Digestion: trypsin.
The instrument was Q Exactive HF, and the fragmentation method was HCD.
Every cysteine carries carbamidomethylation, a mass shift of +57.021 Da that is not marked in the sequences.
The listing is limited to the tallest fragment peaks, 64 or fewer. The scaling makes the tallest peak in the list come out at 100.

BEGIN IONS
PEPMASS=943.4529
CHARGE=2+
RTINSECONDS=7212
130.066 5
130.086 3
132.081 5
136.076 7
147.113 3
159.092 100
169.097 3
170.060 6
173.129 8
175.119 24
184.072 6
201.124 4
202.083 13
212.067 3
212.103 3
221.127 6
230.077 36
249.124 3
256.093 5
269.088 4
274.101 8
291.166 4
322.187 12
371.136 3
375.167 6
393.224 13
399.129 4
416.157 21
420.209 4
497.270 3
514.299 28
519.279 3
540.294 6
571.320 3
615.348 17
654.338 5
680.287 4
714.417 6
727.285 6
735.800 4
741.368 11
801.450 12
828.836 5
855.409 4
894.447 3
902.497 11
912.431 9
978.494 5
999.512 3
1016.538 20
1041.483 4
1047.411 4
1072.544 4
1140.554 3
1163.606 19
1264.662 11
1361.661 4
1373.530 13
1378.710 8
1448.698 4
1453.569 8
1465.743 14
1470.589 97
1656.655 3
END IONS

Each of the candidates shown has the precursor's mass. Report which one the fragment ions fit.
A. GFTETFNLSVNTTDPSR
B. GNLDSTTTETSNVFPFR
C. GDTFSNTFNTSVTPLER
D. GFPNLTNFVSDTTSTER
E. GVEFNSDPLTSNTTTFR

Final answer: C, GDTFSNTFNTSVTPLER. Count of matched b and y ions: 1 for A, 2 for B, 12 for C, 1 for D and 2 for E.

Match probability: 99%
Labelled peaks: 175.119 y1 | 256.093 b3-H2O | 274.101 b3 | 497.270 y4-NH3 | 514.299 y4 | 615.348 y5 | 714.417 y6 | 801.450 y7 | 902.497 y8 | 999.512 y9-NH3 | 1016.538 y9 | 1163.606 y10 | 1264.662 y11 | 1361.661 y12-NH3 | 1378.710 y12 | 1448.698 y13-NH3 | 1465.743 y13